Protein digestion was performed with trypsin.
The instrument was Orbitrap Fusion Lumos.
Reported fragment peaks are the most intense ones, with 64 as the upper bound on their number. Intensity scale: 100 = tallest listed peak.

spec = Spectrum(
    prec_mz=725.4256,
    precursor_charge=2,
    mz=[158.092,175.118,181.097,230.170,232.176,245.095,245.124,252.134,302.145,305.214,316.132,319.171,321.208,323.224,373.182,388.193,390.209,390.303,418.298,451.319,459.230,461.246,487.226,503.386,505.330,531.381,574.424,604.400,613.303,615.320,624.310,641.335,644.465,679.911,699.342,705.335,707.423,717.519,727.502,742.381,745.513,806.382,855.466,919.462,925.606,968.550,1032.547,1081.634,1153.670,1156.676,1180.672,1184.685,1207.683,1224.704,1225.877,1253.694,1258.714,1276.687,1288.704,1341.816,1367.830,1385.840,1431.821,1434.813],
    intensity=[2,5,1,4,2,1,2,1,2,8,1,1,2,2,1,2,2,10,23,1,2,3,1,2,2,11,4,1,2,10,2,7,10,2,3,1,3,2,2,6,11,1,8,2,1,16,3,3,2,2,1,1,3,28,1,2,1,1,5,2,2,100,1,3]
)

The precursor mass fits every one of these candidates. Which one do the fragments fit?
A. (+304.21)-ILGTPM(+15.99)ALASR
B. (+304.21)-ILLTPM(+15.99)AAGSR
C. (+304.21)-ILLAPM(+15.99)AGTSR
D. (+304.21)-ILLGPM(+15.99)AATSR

B ((+304.21)-ILLTPM(+15.99)AAGSR).

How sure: 99%
Annotation: 175.118 y_1; 319.171 y_3; 390.209 y_4; 461.246 y_5; 705.335 y_7; 806.382 y_8; 919.462 y_9; 1032.547 y_10; 418.298 b_1; 531.381 b_2; 644.465 b_3; 745.513 b_4; 158.092 y_1-NH3; 245.124 y_2-NH3; 302.145 y_3-NH3; 373.182 y_4-NH3; 641.335 y_7-CH4SO; 742.381 y_8-CH4SO; 855.466 y_9-CH4SO; 968.550 y_10-CH4SO; 727.502 b_4-H2O; 925.606 b_6-CH4SO; 390.303 a_1; 503.386 a_2; 717.519 a_4; 316.132 internal-PM(+15.99)A; 305.214 intact tag